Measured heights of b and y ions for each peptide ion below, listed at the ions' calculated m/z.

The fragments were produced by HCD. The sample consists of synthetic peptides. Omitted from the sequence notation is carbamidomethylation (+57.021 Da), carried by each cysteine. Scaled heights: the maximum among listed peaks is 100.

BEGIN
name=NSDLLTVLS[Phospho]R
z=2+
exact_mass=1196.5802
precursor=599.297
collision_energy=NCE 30
mz  RelativeIntensity  annotation
202.08  100  b2
317.11  89  b3
655.32  84  y5
430.19  57  b4
768.40  50  y6
996.51  33  y8
881.49  23  y7
175.12  16  y1
543.28  15  b5
554.27  13  y4
455.20  8  y3
342.12  5  y2
END

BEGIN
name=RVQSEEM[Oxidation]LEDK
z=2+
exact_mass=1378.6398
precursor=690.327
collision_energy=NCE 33
mz  RelativeIntensity  annotation
262.14  100  y2
729.35  57  b6
147.11  48  y1
876.39  43  b7
1118.51  38  b9
391.18  24  y3
600.31  24  b5
1233.54  24  b10
989.47  19  b8
384.24  14  b3
438.70  14  b7(2+)
504.27  14  y4
365.18  5  b6(2+)
471.27  5  b4
END

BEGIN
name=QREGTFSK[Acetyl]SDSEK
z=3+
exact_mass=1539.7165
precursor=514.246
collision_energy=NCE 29
mz  RelativeIntensity  annotation
565.25  100  y5
822.38  75  y7
572.28  45  b5
735.35  45  y6
719.35  30  b6
411.70  25  y7(2+)
363.19  19  y3
478.21  16  y4
806.38  16  b7
368.18  14  y6(2+)
485.23  13  y8(2+)
147.11  12  y1
969.45  9  y8
471.23  8  b4
276.16  6  y2
286.64  5  b5(2+)
285.17  3  b2
360.18  1  b6(2+)
403.69  1  b7(2+)
END